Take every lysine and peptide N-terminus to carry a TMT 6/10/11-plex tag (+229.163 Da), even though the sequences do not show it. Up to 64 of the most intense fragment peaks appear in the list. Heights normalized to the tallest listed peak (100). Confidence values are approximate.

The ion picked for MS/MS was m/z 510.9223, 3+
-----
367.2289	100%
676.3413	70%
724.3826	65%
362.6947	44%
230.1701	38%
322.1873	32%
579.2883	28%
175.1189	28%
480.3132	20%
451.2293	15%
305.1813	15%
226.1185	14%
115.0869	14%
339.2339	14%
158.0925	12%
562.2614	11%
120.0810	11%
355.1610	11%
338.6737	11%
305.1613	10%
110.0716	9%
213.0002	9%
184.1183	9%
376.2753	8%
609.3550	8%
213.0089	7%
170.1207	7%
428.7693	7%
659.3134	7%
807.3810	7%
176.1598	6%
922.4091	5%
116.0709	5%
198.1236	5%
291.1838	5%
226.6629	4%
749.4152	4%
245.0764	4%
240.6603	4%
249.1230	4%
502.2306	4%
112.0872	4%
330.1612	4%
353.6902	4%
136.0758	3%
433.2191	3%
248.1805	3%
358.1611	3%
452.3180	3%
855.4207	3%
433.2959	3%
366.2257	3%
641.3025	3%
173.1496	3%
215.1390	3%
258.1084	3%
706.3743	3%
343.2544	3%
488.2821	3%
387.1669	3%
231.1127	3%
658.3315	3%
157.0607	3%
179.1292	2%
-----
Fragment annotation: 175.1189 is y(1); 322.1873 is y(2); 451.2293 is y(3); 226.1185 is y(3)^2; 579.2883 is y(4); 676.3413 is y(5); 338.6737 is y(5)^2; 807.3810 is y(6); 922.4091 is y(7); 367.2289 is b(1); 184.1183 is b(1)^2; 480.3132 is b(2); 240.6603 is b(2)^2; 609.3550 is b(3); 305.1813 is b(3)^2; 724.3826 is b(4); 362.6947 is b(4)^2; 855.4207 is b(5); 158.0925 is y(1)-NH3; 305.1613 is y(2)-NH3; 433.2191 is y(3)-H2O; 562.2614 is y(4)-NH3; 658.3315 is y(5)-H2O; 659.3134 is y(5)-NH3; 330.1612 is y(5)-NH3^2; 706.3743 is b(4)-H2O; 353.6902 is b(4)-H2O^2; 339.2339 is a(1); 452.3180 is a(2); 245.0764 is ED internal; 258.1084 is QE internal; 355.1610 is PQE internal; 358.1611 is IED internal; 502.2306 is PQEF internal; 110.0716 is Imm-H; 112.0872 is Imm-R-NH3; 120.0810 is Imm-F; 230.1701 is cleaved tag
Top candidate: HIEDMPQEFR [near certain]
Mods: only the fixed ones | Theoretical neutral mass: 1529.7500 Da | Error: -3.2 ppm | Intensity explained: 84% | Bonds covered: 9 of 9 | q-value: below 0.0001 | Organism: Equus caballus | Observed mass: 1529.745 Da | Residues the ladder does not order: none

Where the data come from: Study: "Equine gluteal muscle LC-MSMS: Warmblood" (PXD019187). Taxonomy: Equus caballus. Proteolysis: trypsin. Source instrument: Q Exactive HF.